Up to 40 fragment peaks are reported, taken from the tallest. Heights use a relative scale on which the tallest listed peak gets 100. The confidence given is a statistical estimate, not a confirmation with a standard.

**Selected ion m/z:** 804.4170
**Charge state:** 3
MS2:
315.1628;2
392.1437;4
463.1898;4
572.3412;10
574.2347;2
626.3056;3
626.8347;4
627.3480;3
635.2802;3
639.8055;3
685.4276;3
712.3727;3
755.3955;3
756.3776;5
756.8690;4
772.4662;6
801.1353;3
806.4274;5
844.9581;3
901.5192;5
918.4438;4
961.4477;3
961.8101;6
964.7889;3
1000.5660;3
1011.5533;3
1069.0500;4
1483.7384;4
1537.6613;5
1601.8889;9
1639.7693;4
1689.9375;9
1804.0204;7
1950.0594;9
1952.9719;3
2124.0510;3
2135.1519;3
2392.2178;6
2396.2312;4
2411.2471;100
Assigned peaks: 392.1437 [b(3)+], 463.1898 [b(4)+], 572.3412 [y(5)+], 626.8347 [y(11)++], 685.4276 [y(6)+], 755.3955 [y(20)+++], 756.3776 [b(13)++], 772.4662 [y(7)+], 844.9581 [y(15)++], 901.5192 [y(16)++], 1601.8889 [y(14)+], 1639.7693 [b(14)+], 1952.9719 [b(17)+], 2124.0510 [b(19)+], 2135.1519 [y(19)+], 2411.2471 [parent+]
Proposed sequence: FEN[Deamidated]AFLSHVISQHQSLLGNIR 0.95
Chemical formula: C108H167N31O32 | Monoisotopic mass: 2410.2393 Da | Backbone bonds with an ion: 14 of 20 | Organism: Mus musculus | Order not shown by the fragments: H8-I10, S11-H13, G18-N19, I20-R21

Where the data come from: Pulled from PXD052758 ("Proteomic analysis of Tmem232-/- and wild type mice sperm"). Organism of origin: Mus musculus. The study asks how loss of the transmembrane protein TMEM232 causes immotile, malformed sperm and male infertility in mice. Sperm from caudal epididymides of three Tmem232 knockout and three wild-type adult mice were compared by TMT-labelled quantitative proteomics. Recorded for this sample: material: sperm from caudal epididymis; time: 8 weeks old; multiplexed genotypes: Tmem232 knockout and wild type. Digestion of the proteins employed trypsin. Measured on timsTOF Pro. Fragments with a clear isotope pattern were recalculated as singly charged ions.